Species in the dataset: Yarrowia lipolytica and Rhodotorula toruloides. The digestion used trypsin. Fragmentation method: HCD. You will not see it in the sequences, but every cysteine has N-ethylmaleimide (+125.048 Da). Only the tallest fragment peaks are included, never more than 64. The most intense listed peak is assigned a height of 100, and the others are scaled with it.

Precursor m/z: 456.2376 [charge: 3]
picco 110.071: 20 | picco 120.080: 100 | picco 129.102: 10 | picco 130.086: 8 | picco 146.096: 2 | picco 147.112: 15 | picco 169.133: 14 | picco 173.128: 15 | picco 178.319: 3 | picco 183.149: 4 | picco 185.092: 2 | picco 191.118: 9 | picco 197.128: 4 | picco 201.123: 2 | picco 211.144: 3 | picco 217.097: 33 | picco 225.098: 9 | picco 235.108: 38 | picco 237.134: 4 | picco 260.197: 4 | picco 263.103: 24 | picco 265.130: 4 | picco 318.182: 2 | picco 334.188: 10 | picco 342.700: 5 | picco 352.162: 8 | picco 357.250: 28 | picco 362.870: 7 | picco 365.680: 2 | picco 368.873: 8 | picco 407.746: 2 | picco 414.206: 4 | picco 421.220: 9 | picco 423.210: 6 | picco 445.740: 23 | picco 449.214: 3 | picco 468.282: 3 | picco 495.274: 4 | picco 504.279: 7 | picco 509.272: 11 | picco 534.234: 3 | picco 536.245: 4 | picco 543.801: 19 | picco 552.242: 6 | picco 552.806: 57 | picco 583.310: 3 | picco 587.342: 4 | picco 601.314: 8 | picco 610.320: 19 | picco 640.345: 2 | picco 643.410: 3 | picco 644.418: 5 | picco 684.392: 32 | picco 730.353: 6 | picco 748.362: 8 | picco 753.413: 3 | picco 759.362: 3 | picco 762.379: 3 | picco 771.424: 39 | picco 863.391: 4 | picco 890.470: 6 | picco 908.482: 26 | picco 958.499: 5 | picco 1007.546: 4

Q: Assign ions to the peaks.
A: 110.071 (Imm-H); 120.080 (Imm-F); 129.102 (y1-H2O); 130.086 (y1-NH3); 147.112 (y1); 169.133 (int PV-CO); 183.149 (int PL-CO); 185.092 (int SP); 197.128 (int PV); 211.144 (int PL); 225.098 (int HS); 235.108 (a2); 237.134 (int VH); 260.197 (y2); 263.103 (b2); 334.188 (y6-NH3++); 342.700 (y6++); 357.250 (y3); 368.873 (y10+++); 421.220 (int PVHS); 445.740 (y8-H2O++); 449.214 (int DPVH); 468.282 (y4-H2O); 495.274 (y9-H2O++); 504.279 (y9++); 543.801 (y10-H2O++); 552.806 (y10++); 587.342 (y5); 601.314 (y11-H2O++); 610.320 (y11++); 684.392 (y6); 753.413 (y7-H2O); 771.424 (y7); 890.470 (y8-H2O); 908.482 (y8); 1007.546 (y9)

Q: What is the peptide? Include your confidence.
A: FDPVHSPTEPLK
How sure: 99%